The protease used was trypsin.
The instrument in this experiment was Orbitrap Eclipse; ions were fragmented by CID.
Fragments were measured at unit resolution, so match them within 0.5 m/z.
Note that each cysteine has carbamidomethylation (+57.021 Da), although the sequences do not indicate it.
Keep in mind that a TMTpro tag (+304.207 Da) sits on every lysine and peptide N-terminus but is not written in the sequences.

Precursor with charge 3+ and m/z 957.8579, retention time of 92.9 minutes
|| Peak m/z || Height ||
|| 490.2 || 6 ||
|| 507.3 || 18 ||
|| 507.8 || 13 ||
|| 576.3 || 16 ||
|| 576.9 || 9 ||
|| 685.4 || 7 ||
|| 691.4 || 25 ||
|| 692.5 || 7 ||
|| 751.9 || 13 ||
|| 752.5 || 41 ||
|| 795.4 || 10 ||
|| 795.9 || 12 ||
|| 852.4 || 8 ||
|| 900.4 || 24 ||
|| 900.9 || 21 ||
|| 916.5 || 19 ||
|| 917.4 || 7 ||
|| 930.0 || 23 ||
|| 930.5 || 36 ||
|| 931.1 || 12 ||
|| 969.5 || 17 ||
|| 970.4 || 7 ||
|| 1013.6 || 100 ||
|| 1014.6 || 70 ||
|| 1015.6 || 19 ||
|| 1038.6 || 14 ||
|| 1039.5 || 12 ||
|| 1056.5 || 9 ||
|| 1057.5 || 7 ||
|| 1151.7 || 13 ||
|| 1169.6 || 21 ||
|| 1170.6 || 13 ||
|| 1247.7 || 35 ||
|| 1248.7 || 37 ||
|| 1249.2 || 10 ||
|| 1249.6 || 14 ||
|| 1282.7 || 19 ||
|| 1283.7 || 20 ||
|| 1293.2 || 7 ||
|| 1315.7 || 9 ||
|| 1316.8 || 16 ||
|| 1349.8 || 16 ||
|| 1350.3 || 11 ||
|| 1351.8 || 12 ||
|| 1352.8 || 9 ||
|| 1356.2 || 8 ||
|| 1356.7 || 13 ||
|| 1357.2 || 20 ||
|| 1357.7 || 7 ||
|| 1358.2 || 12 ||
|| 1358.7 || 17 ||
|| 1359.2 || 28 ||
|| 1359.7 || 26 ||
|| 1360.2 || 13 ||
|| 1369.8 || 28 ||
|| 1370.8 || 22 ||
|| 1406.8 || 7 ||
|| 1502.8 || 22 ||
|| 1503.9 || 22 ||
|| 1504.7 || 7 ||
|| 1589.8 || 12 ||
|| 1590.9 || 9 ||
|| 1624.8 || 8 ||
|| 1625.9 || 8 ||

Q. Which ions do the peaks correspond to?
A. 916.5 y8 | 1013.6 y9 +P | 507.3 y9++ | 1247.7 y11 +PH | 1502.8 y14 +PSA | 751.9 y14++ | 1589.8 y15 +S | 795.4 y15++ | 1248.7 y23++ | 691.4 b4 | 969.5 b6 +YD | 1056.5 b7 +S | 1169.6 b8 +L | 1282.7 b9 +L | 1369.8 b10 +S | 685.4 b10++ | 1624.8 b13 +PSA | 930.5 b15++ +PH | 1293.2 b22++ | 1038.6 b7-H2O | 1151.7 b8-H2O | 1351.8 b10-H2O | 1283.7 b22-H2O++ | 692.5 b4 M+1 | 917.4 y8 M+1 | 970.4 b6 M+1 | 1014.6 y9 M+1 | 1057.5 b7 M+1 | 1170.6 b8 M+1 | 1352.8 b10-H2O M+1 | 1370.8 b10 M+1 | 1503.9 y14 M+1 | 1590.9 y15 M+1 | 1625.9 b13 M+1

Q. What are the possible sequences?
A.
1. ATTLYDSLLSPSAPHPPSSPFLIR, high, 99%

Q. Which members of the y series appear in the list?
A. y8, y9, y11, y14, y15 and y23.

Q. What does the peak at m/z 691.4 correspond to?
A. m/z 691.4 is labelled b4, which refers to the first 4 residues (ATTL), charge 1+.

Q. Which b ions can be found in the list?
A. b4, b6, b7, b8, b9, b10, b13, b15 and b22.